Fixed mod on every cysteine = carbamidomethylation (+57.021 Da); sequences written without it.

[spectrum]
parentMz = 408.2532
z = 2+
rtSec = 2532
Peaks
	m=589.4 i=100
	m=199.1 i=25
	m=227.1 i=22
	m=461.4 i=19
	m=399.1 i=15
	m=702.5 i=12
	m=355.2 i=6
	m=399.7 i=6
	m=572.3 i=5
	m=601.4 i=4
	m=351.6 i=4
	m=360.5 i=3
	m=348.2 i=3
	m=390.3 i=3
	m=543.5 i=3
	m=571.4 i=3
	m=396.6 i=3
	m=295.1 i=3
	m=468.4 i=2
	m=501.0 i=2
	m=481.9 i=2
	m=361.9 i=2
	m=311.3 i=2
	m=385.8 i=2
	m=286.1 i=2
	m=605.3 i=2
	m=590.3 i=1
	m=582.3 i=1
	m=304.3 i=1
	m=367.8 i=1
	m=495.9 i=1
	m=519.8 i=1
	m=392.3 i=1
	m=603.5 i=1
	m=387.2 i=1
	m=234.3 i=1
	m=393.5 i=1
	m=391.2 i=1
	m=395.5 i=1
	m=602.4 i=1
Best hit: ILQLNSK 0.99
Elemental formula: C36H66N10O11 | Precursor error: +0.7 ppm | Matched intensity: 82% | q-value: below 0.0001 | Source protein: 65 kDa membrane protein (NWMN_1872, A6QIG2) | Residues: 339-345
Annotation: 348.2 = y3, 461.4 = y4, 589.4 = y5, 295.1 = y5^2+, 702.5 = y6, 351.6 = y6^2+, 227.1 = b2, 355.2 = b3, 468.4 = b4, 571.4 = y5-H2O, 572.3 = y5-NH3, 199.1 = a2, 399.1 = precursor-H2O^2+, 590.3 = y5 isotope

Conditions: Species of origin: Staphylococcus aureus subsp. aureus str. Newman. Digest: trypsin. Fragmented by CID. Expect fragment mass errors of up to 0.5 m/z.